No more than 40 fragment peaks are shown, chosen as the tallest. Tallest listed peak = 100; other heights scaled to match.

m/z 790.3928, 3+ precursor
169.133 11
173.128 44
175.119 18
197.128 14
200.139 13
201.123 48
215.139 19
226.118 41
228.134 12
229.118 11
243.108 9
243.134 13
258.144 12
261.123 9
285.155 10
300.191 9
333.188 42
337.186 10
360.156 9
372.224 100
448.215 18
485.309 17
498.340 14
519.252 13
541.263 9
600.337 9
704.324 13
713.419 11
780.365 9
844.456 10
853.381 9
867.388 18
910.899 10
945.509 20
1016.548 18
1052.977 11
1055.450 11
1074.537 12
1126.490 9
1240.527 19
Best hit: YPQSVEYMGANIATMLDIPQK (0.99)
Molecular formula: C105H165N25O33S2
Error: +5.2 ppm
Share of listed intensity explained: 43%
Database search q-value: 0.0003
Protein: Methyl-coenzyme M reductase I subunit beta (mcrB, O27236)
Location: 164-184
Neutral mass: 2368.157 Da
Labelled peaks: {"243.11": "GAN internal", "258.14": "y2-NH3", "261.12": "b2", "360.16": "MLD internal", "372.22": "y3", "485.31": "y4", "541.26": "PQSVE internal", "600.34": "y5", "704.32": "b6", "713.42": "y6", "844.46": "y7", "867.39": "b7", "945.51": "y8", "1016.55": "y9", "1055.45": "b9", "1126.49": "b10", "1240.53": "b11"}

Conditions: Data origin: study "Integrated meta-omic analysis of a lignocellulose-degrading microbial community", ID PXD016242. Sample details: organism: SEM1b microbial consortium (Ruminiclostridium thermocellum, Coprothermobacter proteolyticus, Methanothermobacter thermautotrophicus and others); material: cells from culture; medium: spruce cellulose medium; time: 13 h. Peptides were generated by digestion with trypsin. Mass spectrometer Q Exactive, fragmentation HCD.